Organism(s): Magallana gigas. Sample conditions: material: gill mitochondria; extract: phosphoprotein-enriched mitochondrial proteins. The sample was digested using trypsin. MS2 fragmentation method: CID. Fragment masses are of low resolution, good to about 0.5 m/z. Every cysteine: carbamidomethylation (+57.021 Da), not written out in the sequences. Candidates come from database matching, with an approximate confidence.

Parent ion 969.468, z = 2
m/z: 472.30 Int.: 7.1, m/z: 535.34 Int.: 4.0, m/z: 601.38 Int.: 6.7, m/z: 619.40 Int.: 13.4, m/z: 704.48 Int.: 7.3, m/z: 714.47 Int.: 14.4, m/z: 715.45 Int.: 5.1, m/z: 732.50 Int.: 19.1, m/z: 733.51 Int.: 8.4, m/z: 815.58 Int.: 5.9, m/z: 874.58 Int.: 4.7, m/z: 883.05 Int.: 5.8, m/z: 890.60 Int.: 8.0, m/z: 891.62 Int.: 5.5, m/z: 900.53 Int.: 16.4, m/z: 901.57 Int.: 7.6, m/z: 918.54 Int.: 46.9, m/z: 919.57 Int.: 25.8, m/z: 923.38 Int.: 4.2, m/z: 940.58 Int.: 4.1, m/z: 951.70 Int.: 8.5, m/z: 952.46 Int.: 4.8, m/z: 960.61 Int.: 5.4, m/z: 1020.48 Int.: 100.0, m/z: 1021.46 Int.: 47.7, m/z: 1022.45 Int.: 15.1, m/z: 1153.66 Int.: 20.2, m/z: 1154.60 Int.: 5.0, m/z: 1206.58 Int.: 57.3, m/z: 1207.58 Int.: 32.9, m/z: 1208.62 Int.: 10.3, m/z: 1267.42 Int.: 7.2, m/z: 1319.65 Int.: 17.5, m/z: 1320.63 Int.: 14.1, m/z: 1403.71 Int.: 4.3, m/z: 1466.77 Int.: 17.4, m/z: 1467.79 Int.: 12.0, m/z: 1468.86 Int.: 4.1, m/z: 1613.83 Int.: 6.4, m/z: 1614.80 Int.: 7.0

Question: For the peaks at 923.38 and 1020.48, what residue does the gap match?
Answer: They sit 97.10 apart, and that matches proline (P) (residue mass 97.05).

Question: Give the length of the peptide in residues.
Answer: A total of 16 residues.

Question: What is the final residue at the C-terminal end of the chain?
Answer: Lysine, K.

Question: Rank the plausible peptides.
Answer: GPGLFFLWPCIDEMQK
Confidence: 99%
Runners-up: none

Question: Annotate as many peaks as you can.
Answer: 1020.48 [y8]; 1206.58 [y9]; 1021.46 [y8 isotope]; 918.54 [b8]; 1207.58 [y9 isotope]; 919.57 [b8 isotope]; 732.50 [b7]; 1319.65 [y10]; 1466.77 [y11]; 900.53 [b8-H2O]; 714.47 [b7-H2O]; 1320.63 [y10 isotope]; 619.40 [b6]; 1467.79 [y11 isotope]; 733.51 [b7 isotope]; 890.60 [a8]; 901.57 [b8-H2O isotope]; 704.48 [a7]; 472.30 [b5]; 1614.80 [y12 isotope]; 601.38 [b6-H2O]; 1613.83 [y12]; 960.61 [prec-H2O++]; 1403.71 [b12]; 923.38 [y7]; 535.34 [y4]

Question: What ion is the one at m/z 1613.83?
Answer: That's y12 at m/z 1613.83, in other words the last 12 residues (FFLWPCIDEMQK), charge 1+.

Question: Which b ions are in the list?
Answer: b5, b6, b7, b8 and b12.